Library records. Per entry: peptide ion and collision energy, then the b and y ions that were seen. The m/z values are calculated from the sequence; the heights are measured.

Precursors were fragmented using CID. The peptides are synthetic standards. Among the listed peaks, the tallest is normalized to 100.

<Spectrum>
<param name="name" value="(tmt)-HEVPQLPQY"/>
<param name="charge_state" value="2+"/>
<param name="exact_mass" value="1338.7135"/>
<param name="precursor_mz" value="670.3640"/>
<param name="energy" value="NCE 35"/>
<masses>310.140 407.193 410.729 467.271 496.272 515.798 520.277 579.827 595.340 648.335 745.388 820.451 844.456 933.536</masses>
<heights>1 54 3 7 3 3 7 23 45 2 35 9 2 100</heights>
<label>"y2" "y3" "b5^2+" "b6^2+" "b2" "b7^2+" "y4" "b8^2+" "b3" "y5" "y6" "b5" "y7" "b6"</label>
</Spectrum>

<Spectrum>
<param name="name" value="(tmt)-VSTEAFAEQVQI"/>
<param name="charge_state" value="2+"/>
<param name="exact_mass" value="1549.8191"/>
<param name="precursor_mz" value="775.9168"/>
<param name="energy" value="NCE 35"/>
<masses>260.160 329.239 359.229 416.271 487.287 517.318 616.330 646.361 687.367 717.398 834.436 864.466 905.473 935.504 1064.546 1192.605 1222.595 1291.673</masses>
<heights>5 5 3 1 4 1 4 100 7 10 4 22 2 18 13 10 2 29</heights>
<label>"y2" "b1" "y3" "b2" "y4" "b3" "y5" "b4" "y6" "b5" "y7" "b6" "y8" "b7" "b8" "b9" "y11" "b10"</label>
</Spectrum>

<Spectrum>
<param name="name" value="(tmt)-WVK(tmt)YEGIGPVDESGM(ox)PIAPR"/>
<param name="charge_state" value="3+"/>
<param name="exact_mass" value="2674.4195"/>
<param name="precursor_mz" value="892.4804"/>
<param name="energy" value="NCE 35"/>
<masses>436.792 553.346 582.845 611.355 667.897 696.408 794.469 844.435 851.982 872.576 916.503 973.477 1062.048 1088.504 1167.116 1202.635 1221.703 1284.625 1334.787 1341.647</masses>
<heights>8 15 31 46 54 54 23 8 100 23 23 15 23 15 8 8 8 8 8 15</heights>
<label>"b3^2+" "y5" "b5^2+" "b6^2+" "b7^2+" "b8^2+" "b10^2+" "y8" "b11^2+" "b3" "b12^2+" "y9" "b15^2+" "y10" "b17^2+" "b18^2+" "b6" "y12" "b7" "y13"</label>
</Spectrum>

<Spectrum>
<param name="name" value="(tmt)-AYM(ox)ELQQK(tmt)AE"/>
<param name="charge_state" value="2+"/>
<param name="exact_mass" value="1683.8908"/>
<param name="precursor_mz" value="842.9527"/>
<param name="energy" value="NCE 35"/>
<masses>576.355 611.306 704.414 733.908 740.349 769.426 945.557</masses>
<heights>20 80 20 60 20 100 20</heights>
<label>"y3" "b3" "y4" "b8^2+" "b4" "b9^2+" "y6"</label>
</Spectrum>

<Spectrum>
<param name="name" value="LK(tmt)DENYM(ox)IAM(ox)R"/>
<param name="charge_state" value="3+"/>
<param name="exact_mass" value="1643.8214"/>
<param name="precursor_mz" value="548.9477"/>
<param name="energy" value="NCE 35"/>
<masses>175.119 236.178 293.692 322.154 327.159 358.213 393.191 408.691 415.234 465.712 471.349 496.766 506.276 530.234 570.284 586.376 587.747 626.826 653.311 662.344 715.419 735.862 766.376 816.374 829.462 930.417 992.525</masses>
<heights>15 2 8 15 10 15 74 46 26 39 30 33 100 25 34 30 18 26 92 11 33 25 5 34 23 16 3</heights>
<label>"y1" "b2^2+" "b3^2+" "y2" "y5^2+" "b4^2+" "y3" "y6^2+" "b5^2+" "y7^2+" "b2" "b6^2+" "y4" "y8^2+" "b7^2+" "b3" "y9^2+" "b8^2+" "y5" "b9^2+" "b4" "b10^2+" "y10^2+" "y6" "b5" "y7" "b6"</label>
</Spectrum>

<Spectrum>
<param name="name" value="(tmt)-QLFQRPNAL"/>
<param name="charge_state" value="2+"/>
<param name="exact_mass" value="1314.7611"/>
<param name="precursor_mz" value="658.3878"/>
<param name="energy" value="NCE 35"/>
<masses>203.139 285.672 317.182 358.229 414.235 423.235 451.774 471.313 479.777 500.301 557.322 570.336 592.841 618.381 698.394 746.440 845.463 902.541 958.547 999.594</masses>
<heights>1 2 1 100 33 3 65 74 5 10 68 30 78 68 28 66 80 33 96 1</heights>
<label>"y2" "y5^2+" "y3" "b1" "y4" "y7^2+" "b5^2+" "b2" "y8^2+" "b6^2+" "b7^2+" "y5" "b8^2+" "b3" "y6" "b4" "y7" "b5" "y8" "b6"</label>
</Spectrum>

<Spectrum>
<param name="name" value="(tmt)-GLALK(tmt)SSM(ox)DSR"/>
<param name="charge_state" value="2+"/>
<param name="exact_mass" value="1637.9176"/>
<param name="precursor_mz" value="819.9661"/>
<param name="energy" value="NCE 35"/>
<masses>262.151 287.192 377.178 400.276 471.313 514.847 524.213 528.271 558.363 584.397 611.245 620.332 631.881 676.874 689.394 698.277 732.910 941.655 1028.687 1055.535 1115.719 1168.619 1239.656 1262.754 1377.781 1464.813</masses>
<heights>78 3 8 10 11 3 1 6 2 14 10 6 4 6 19 23 14 23 5 7 4 7 13 7 100 9</heights>
<label>"y2" "b1" "y3" "b2" "b3" "b6^2+" "y4" "y7^2+" "b7^2+" "b4" "y5" "y9^2+" "b8^2+" "y10^2+" "b9^2+" "y6" "b10^2+" "b5" "b6" "y7" "b7" "y8" "y9" "b8" "b9" "b10"</label>
</Spectrum>

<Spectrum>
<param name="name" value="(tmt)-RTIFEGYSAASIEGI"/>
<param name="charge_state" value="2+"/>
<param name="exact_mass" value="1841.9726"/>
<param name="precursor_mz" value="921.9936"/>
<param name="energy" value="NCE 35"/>
<masses>386.271 431.250 487.319 589.319 592.319 600.403 627.838 660.356 663.356 706.872 747.388 763.414 827.936 856.446 876.514 933.536 967.473 1096.516 1183.631 1254.668 1325.705 1412.737 1525.821</masses>
<heights>2 1 1 2 7 3 12 1 22 31 6 19 100 46 19 2 1 9 7 7 10 6 6</heights>
<label>"b1" "y4" "b2" "y6" "b8^2+" "b3" "b9^2+" "y7" "b10^2+" "b11^2+" "y8" "b12^2+" "b13^2+" "b14^2+" "b5" "b6" "y10" "y11" "b8" "b9" "b10" "b11" "b12"</label>
</Spectrum>

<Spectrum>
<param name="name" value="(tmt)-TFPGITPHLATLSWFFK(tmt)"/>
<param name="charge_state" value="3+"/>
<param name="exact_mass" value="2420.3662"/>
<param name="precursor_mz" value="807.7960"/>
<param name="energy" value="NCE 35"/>
<masses>331.218 376.276 478.286 523.344 528.808 540.806 575.339 579.331 597.348 632.361 670.413 671.392 683.390 739.922 745.445 783.448 788.448 838.972 846.492 856.492 876.488 895.514 924.024 943.524 950.022 1023.556 1046.085 1056.608 1080.604 1157.656 1193.688 1228.693 1341.777</masses>
<heights>4 39 8 54 1 64 3 1 59 61 76 27 54 70 32 50 12 5 47 59 12 1 4 100 68 35 3 27 4 26 1 23 4</heights>
<label>"b1" "y1" "b2" "y2" "y6^2+" "b8^2+" "b3" "y7^2+" "b9^2+" "b4" "y3" "y9^2+" "b11^2+" "y10^2+" "b5" "b13^2+" "y11^2+" "y12^2+" "b6" "y4" "b14^2+" "y13^2+" "y14^2+" "y5" "b15^2+" "b16^2+" "y16^2+" "y6" "b8" "y7" "b9" "y8" "y9"</label>
</Spectrum>

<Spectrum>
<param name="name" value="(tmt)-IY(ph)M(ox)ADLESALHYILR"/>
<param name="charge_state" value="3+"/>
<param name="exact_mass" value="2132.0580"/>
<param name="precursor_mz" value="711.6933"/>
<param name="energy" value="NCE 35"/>
<masses>282.679 288.203 343.254 351.208 401.287 407.750 443.269 486.785 551.306 564.350 586.284 607.848 665.362 700.880 701.409 733.319 774.398 785.365 804.356 814.493 866.896 885.531 895.913 919.383 923.438 972.562 979.980 1032.467 1101.605 1161.510 1214.689 1248.542 1432.663</masses>
<heights>1 7 6 23 15 8 13 30 8 43 17 49 34 100 65 11 9 23 11 25 12 22 8 62 31 42 21 12 8 6 3 6 4</heights>
<label>"y4^2+" "y2" "b1" "y5^2+" "y3" "y6^2+" "y7^2+" "y8^2+" "y9^2+" "y4" "b2" "y10^2+" "y11^2+" "y12^2+" "y5" "b3" "y13^2+" "b11^2+" "b4" "y6" "b12^2+" "y7" "y14^2+" "b5" "b13^2+" "y8" "b14^2+" "b6" "y9" "b7" "y10" "b8" "b10"</label>
</Spectrum>

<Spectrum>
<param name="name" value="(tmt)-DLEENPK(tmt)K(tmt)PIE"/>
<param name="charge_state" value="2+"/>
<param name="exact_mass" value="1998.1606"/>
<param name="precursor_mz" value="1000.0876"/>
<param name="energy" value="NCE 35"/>
<masses>345.197 358.197 458.281 585.387 587.324 642.408 706.929 715.455 716.366 771.451 821.493 827.993 830.409 870.019 926.561 927.462 1072.713 1169.766 1283.809 1284.720 1412.851 1541.894 1641.978 1654.978</masses>
<heights>9 1 6 9 12 8 10 11 22 2 100 54 30 9 41 26 3 36 16 15 10 3 2 4</heights>
<label>"b1" "y3" "b2" "y6^2+" "b3" "y7^2+" "y8^2+" "y4" "b4" "y9^2+" "b8^2+" "y10^2+" "b5" "b9^2+" "b10^2+" "b6" "y5" "y6" "y7" "b7" "y8" "y9" "b8" "y10"</label>
</Spectrum>

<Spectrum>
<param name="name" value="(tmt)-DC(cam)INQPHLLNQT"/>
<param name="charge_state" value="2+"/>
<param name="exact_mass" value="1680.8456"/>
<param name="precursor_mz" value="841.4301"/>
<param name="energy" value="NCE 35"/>
<masses>345.197 362.167 475.251 505.228 547.766 588.335 589.320 604.308 618.312 660.850 669.335 717.872 725.394 732.355 781.901 822.447 860.413 957.466 1064.548 1094.525 1207.609 1320.693 1337.663 1434.736</masses>
<heights>7 2 2 5 69 3 2 56 7 39 3 64 5 15 100 33 69 3 4 25 19 11 4 1</heights>
<label>"b1" "y3" "y4" "b2" "b7^2+" "y5" "y10^2+" "b8^2+" "b3" "b9^2+" "y11^2+" "b10^2+" "y6" "b4" "b11^2+" "y7" "b5" "b6" "y9" "b7" "b8" "b9" "y11" "b10"</label>
</Spectrum>

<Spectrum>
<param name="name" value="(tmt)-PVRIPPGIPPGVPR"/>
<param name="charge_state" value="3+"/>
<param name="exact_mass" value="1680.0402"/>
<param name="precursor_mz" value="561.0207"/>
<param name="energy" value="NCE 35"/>
<masses>175.119 186.124 263.161 272.172 291.700 311.687 327.223 348.242 368.229 371.240 396.740 426.291 428.262 445.266 473.805 493.793 525.314 530.347 550.335 578.874 582.393 622.367 627.400 628.385 655.911 677.919 695.477 705.445 735.451 753.972 792.529 889.582 946.604 986.578 1059.688 1099.662</masses>
<heights>8 1 18 9 37 53 1 7 4 4 8 12 21 10 50 21 70 84 13 24 11 100 10 9 23 7 43 53 14 23 32 12 13 18 34 4</heights>
<label>"y1" "y3^2+" "y5^2+" "y2" "b3^2+" "y6^2+" "b1" "b4^2+" "y7^2+" "y3" "y8^2+" "b2" "y4" "y9^2+" "b7^2+" "y10^2+" "y5" "b8^2+" "y11^2+" "b9^2+" "b3" "y6" "b10^2+" "y12^2+" "b11^2+" "y13^2+" "b4" "b12^2+" "y7" "b13^2+" "b5" "b6" "b7" "y10" "b8" "y11"</label>
</Spectrum>